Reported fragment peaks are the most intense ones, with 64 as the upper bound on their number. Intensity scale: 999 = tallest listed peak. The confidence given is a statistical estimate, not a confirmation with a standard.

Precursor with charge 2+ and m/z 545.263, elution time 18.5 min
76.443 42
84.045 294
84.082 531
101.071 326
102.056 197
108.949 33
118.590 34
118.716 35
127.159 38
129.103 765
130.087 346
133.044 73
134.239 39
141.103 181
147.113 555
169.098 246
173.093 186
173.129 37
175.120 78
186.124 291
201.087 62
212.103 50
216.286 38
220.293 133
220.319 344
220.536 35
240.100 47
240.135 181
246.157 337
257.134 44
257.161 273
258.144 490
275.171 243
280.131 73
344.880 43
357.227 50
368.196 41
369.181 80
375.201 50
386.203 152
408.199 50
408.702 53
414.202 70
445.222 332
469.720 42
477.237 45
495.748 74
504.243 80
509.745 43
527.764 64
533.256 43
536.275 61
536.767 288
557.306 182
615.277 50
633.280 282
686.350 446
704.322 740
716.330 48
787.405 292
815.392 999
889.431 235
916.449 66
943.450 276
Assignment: AEK(+57.02)AEEEAR (fairly high)
Modified residues: carbamidomethylation on K3; Calculated monoisotopic mass: 1088.5098 Da; Share of listed intensity explained: 27%; Backbone bonds with an ion: 8 of 8; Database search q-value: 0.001; Measured neutral mass: 1088.511 Da
Annotation: {"704.322": "y6", "246.157": "y2", "445.222": "y7(2+)", "84.045": "imm. E-H2O", "633.280": "y5", "889.431": "y7", "102.056": "imm. E", "173.093": "a2", "386.203": "b3", "369.181": "b3-NH3", "504.243": "y4", "175.120": "y1", "201.087": "b2", "375.201": "y3", "615.277": "y5-H2O", "509.745": "y8(2+)", "368.196": "b3-H2O"}

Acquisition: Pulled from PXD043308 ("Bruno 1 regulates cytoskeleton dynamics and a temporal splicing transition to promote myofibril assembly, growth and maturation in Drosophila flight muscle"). Source species: Drosophila melanogaster. Peptides were produced with trypsin as the protease. Recorded with HCD fragmentation (instrument: Q Exactive HF).